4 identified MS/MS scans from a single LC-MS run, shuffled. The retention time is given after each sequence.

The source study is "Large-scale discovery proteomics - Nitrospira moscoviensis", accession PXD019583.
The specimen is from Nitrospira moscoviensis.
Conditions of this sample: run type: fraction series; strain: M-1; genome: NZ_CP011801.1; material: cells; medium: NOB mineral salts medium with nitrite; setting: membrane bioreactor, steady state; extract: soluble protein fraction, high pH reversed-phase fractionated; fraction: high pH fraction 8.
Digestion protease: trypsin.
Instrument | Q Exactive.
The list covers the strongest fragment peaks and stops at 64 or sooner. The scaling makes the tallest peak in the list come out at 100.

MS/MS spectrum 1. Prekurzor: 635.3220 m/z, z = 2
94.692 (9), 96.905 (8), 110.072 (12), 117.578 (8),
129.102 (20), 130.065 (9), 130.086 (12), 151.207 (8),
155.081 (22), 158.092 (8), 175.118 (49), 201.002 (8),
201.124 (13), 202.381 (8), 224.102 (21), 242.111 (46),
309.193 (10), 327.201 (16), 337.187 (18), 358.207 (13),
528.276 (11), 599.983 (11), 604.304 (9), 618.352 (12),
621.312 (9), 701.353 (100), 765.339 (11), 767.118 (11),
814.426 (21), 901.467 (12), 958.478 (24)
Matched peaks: 175.12 -> y1, 604.30 -> y5, 701.35 -> y6, 814.43 -> y7, 901.47 -> y8, 958.48 -> y9, 528.28 -> y10++, 158.09 -> y1-NH3, 155.08 -> int(PG), 201.12 -> int(SL), 224.10 -> int(PGS-H2O), 242.11 -> int(PGS)
Matches:
#1 VDPGSLPTEQAR: very strong
tR = 34.2 min

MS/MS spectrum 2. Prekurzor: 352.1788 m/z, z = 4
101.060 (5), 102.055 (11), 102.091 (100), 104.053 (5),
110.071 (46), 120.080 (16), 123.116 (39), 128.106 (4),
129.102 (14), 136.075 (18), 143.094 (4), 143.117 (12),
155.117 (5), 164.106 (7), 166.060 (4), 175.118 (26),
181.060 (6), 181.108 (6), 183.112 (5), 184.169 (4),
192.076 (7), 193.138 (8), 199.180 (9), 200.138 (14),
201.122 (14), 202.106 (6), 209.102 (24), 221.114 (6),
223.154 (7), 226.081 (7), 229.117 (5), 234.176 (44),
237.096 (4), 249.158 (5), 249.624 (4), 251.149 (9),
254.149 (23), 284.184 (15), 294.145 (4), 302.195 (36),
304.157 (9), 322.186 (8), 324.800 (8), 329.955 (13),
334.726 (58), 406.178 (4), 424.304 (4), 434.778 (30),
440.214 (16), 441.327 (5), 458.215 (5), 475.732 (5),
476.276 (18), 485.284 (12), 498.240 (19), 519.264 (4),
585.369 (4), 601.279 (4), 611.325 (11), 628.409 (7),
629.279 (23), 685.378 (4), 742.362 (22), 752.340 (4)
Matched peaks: 175.12 -> y1, 304.16 -> y2, 221.11 -> y3++, 498.24 -> y4, 249.62 -> y4++, 629.28 -> y5, 742.36 -> y6, 440.21 -> y7++, 475.73 -> y8++, 229.12 -> b2, 201.12 -> a2, 322.19 -> int(IAH), 102.06 -> imm. E, 104.05 -> imm. M, 110.07 -> imm. H
Matches:
#1 VENIAHLMGHER: very strong
tR = 30.9 min

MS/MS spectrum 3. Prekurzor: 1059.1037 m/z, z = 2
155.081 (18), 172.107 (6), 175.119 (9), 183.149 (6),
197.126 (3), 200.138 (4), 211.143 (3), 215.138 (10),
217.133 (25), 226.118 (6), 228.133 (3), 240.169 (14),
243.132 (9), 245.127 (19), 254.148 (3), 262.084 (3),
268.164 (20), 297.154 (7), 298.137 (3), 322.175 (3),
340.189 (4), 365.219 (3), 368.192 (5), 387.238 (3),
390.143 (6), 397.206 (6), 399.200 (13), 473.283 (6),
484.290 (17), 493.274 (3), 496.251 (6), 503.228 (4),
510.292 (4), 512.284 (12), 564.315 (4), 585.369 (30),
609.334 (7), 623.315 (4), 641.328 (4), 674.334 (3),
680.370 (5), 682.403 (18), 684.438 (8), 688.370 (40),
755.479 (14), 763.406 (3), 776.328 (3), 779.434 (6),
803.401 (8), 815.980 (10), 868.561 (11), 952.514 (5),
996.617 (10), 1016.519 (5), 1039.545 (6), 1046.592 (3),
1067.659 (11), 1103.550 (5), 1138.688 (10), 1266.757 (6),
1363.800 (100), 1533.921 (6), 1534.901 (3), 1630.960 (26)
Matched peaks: 175.12 -> y1, 585.37 -> y5, 684.44 -> y6, 755.48 -> y7, 868.56 -> y8, 996.62 -> y9, 1067.66 -> y10, 1138.69 -> y11, 1266.76 -> y13, 1363.80 -> y14, 682.40 -> y14++, 1533.92 -> y16, 1630.96 -> y17, 815.98 -> y17++, 243.13 -> b2, 340.19 -> b3, 641.33 -> b6, 322.18 -> b3-H2O, 623.32 -> b6-H2O, 215.14 -> a2, 155.08 -> int(PG), 183.15 -> int(IP-CO), 197.13 -> int(VP), 211.14 -> int(IP), 217.13 -> int(PF-CO), 226.12 -> int(PGA), 245.13 -> int(PF), 268.16 -> int(PGL), 297.15 -> int(PGAA), 365.22 -> int(PGLP), 368.19 -> int(PGAAA), 399.20 -> int(PFPG), 493.27 -> int(PGLPGA), 496.25 -> int(PGAAAQ), 512.28 -> int(PFPGL), 609.33 -> int(PFPGLP)
Matches:
#1 EIPFPGLPGAAAQIAVPLVTR: very strong
tR = 101.6 min

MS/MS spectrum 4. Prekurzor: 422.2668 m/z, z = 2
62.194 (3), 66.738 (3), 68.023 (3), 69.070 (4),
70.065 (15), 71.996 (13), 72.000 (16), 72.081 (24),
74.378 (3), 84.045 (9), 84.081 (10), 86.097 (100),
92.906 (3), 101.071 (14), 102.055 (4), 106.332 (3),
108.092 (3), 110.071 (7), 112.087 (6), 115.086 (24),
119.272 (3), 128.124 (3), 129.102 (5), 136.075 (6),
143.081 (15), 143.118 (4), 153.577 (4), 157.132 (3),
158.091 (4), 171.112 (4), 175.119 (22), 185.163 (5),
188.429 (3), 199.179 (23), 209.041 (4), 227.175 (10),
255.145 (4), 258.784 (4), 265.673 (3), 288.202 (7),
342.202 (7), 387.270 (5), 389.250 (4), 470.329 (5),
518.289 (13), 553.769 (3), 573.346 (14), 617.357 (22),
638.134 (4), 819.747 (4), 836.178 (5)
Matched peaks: 175.12 -> y1, 288.20 -> y2, 389.25 -> y3, 518.29 -> y4, 617.36 -> y5, 227.18 -> b2, 158.09 -> y1-NH3, 199.18 -> a2, 342.20 -> int(LVE), 72.08 -> imm. V, 84.05 -> imm. E-H2O, 86.10 -> imm. L/I, 102.06 -> imm. E, 112.09 -> imm. R-NH3
Matches:
#1 ILVETIR: very strong
tR = 35.8 min